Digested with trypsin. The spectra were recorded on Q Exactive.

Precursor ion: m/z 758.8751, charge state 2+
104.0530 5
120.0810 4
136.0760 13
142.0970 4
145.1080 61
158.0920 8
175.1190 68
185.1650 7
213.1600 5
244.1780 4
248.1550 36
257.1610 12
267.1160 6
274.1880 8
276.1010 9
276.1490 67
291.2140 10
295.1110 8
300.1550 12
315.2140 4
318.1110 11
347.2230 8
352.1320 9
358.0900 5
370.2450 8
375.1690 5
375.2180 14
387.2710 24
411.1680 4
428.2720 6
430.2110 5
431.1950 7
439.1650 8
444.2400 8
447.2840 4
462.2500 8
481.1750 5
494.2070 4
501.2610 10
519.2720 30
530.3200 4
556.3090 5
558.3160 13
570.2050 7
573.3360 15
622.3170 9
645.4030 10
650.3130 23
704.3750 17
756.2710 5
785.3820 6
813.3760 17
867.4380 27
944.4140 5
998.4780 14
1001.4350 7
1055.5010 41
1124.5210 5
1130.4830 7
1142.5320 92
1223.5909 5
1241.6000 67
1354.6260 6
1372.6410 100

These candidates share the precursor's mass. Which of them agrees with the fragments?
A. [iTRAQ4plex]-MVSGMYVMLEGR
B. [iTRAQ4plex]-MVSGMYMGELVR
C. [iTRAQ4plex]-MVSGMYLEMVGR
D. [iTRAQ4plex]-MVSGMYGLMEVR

Which one? B, [iTRAQ4plex]-MVSGMYMGELVR. Number of matched b and y ions: 13 for A, 19 for B, 13 for C and 14 for D.

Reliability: 0.99
Matched peaks: 175.12: y1 | 274.19: y2 | 387.27: y3 | 573.34: y5 | 704.38: y6 | 867.44: y7 | 998.48: y8 | 1055.50: y9 | 1142.53: y10 | 1241.60: y11 | 276.15: b1 | 375.22: b2 | 462.25: b3 | 519.27: b4 | 650.31: b5 | 813.38: b6 | 944.41: b7 | 1001.44: b8 | 1130.48: b9 | 158.09: y1-NH3 | 257.16: y2-NH3 | 370.25: y3-NH3 | 556.31: y5-NH3 | 1124.52: y10-H2O | 1223.59: y11-H2O | 444.24: b3-H2O | 501.26: b4-H2O | 248.16: a1 | 347.22: a2 | 622.32: a5 | 785.38: a6 | 185.17: int LV-CO | 213.16: int LV | 267.12: int MY-CO | 276.10: int SGM | 295.11: int MY | 300.16: int GEL | 318.11: int MGE | 352.13: int GMY | 375.17: int VSGM | 431.20: int MGEL | 439.17: int SGMY | 481.18: int YMGE | 104.05: immonium M | 136.08: immonium Y | 145.11: cleaved tag